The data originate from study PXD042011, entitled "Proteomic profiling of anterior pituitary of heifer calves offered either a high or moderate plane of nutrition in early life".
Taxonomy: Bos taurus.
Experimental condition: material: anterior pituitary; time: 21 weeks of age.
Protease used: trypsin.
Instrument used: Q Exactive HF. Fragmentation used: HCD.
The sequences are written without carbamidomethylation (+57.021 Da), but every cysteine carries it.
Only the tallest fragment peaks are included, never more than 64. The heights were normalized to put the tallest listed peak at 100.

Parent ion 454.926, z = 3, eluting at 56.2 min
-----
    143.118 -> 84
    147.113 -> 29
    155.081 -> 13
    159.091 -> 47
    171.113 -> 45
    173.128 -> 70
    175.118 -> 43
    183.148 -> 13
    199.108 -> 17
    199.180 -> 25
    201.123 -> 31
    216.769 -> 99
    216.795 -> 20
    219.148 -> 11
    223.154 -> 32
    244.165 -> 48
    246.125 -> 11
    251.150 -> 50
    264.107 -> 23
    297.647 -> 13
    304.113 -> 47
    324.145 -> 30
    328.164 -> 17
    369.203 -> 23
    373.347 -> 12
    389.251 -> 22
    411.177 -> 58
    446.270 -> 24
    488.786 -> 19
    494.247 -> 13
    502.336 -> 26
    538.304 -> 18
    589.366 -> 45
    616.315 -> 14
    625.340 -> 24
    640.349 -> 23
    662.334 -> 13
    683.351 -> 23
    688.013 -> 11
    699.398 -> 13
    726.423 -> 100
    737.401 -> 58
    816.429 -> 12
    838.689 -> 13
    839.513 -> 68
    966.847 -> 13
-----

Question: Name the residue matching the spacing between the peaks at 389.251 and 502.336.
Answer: With a residue mass of 113.084, leucine or isoleucine (L/I) matches the gap of 113.085.

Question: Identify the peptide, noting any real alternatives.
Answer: ISWHLHSLLTR [0.99]

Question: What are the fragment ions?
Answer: 175.118 -> y1 +R | 389.251 -> y3 +LT | 502.336 -> y4 +L | 589.366 -> y5 +S | 726.423 -> y6 +H | 839.513 -> y7 +L | 488.786 -> y8^2 +H | 625.340 -> y10^2 +SW | 201.123 -> b2 +IS | 173.128 -> a2 | 411.177 -> internal SWH | 159.091 -> immonium W

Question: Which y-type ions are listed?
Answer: y1, y3, y4, y5, y6, y7, y8 and y10.

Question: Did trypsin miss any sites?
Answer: Zero missed sites.

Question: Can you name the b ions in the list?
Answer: b2.

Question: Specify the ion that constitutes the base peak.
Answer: m/z 726.423 is labelled y6, which refers to the last 6 residues (HSLLTR), charge 1+.